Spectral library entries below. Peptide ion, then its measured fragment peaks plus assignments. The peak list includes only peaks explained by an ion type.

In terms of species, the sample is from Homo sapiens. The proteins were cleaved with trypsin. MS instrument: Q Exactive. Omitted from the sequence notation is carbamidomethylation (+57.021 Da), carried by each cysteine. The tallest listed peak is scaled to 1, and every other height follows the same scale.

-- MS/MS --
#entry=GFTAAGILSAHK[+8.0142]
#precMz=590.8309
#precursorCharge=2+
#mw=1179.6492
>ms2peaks
86.096;0.99 "immonium L/I"
110.071;0.68 "immonium H"
120.081;1.00 "immonium F"
137.116;0.24 "y1-H2O"
145.098;0.29 "int. TA-CO"
155.082;0.16 "int. TA-H2O"
173.092;0.24 "int. TA"
177.102;0.98 "a2"
205.097;0.51 "b2"
274.175;0.26 "y2-H2O"
288.134;0.50 "b3-H2O"
292.185;0.29 "y2"
306.145;0.25 "b3"
359.171;0.29 "b4-H2O"
450.255;0.22 "y4"
563.338;0.25 "y5"
733.444;0.37 "y7"
804.483;0.38 "y8"
875.511;0.24 "y9"
Probability correct: 99%